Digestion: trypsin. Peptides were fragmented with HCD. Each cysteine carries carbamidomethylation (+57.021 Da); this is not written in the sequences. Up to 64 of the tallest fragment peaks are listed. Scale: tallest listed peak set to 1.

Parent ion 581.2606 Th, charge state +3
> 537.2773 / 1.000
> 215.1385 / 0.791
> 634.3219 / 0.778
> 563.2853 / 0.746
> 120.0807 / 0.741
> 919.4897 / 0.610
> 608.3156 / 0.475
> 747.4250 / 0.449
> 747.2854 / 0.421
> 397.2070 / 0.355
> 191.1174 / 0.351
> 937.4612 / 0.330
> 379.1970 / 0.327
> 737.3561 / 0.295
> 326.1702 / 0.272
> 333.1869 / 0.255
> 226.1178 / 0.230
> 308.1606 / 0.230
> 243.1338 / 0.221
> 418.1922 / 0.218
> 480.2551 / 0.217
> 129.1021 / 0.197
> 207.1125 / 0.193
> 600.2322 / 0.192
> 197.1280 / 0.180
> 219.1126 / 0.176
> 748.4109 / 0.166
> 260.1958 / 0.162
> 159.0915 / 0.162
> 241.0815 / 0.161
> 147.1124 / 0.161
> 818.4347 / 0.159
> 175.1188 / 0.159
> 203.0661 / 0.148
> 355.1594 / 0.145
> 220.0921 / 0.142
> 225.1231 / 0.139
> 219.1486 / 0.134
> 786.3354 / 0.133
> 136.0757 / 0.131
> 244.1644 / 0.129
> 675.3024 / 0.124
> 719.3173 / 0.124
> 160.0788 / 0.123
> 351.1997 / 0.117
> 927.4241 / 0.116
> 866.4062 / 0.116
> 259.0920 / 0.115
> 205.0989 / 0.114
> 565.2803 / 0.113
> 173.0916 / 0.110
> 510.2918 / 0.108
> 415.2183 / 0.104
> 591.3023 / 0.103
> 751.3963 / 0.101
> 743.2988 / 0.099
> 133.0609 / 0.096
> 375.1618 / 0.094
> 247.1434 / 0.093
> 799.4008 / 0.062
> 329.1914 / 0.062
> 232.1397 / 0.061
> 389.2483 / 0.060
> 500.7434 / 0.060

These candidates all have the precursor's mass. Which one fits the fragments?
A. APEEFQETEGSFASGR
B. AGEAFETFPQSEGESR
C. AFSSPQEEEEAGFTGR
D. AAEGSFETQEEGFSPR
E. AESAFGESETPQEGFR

Choice C (AFSSPQEEEEAGFTGR). Per candidate, the matched b and y ions number 3 for A, 1 for B, 10 for C, 2 for D and 1 for E.

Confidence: 0.99
Fragment ions:
y5: 537.2773
F immonium: 120.0807
y6: 608.3156
a2: 191.1174
y7: 737.3561
y3: 333.1869
y4: 480.2551
b2: 219.1126
y1: 175.1188
int(PQE): 355.1594
y12²⁺: 675.3024
y8: 866.4062
b4-H2O: 375.1618
y2: 232.1397